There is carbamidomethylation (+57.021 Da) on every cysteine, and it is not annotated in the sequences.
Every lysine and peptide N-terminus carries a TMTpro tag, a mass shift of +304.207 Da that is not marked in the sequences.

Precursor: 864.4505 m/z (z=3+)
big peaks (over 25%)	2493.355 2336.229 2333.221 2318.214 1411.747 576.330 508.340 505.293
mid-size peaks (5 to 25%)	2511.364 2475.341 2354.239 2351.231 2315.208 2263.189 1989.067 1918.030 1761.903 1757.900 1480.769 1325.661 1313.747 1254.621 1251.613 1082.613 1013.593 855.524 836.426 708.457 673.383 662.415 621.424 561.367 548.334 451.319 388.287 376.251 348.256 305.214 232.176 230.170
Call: AEAPPLQREDS(ph)GTFSLGK (almost certain)
Chemical formula: C98[13C]14H182N25[15N]4O38P | Backbone bonds with an ion: 11 of 17 | Measured neutral mass: 2590.330 Da
Fragment matches:
451.319 y1
508.340 y2
621.424 y3
708.457 y4
855.524 y5
1013.593 y7
376.251 b1
505.293 b2
576.330 b3
673.383 b4
1411.747 b10
1082.613 y8-H3PO4
1918.030 y15-H3PO4
1989.067 y16-H3PO4
1480.769 b11-H3PO4
348.256 a1
548.334 a3
305.214 whole tag

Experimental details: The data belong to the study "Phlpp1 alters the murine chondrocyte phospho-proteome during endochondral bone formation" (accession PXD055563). organism=Mus musculus. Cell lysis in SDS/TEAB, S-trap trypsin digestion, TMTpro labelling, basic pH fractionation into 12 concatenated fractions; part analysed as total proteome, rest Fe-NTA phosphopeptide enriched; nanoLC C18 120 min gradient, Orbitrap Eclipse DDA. Conditions of this sample: material: chondrocytes; extract: phosphopeptide enriched (Fe-NTA); fraction: 08. Protein cleavage by trypsin.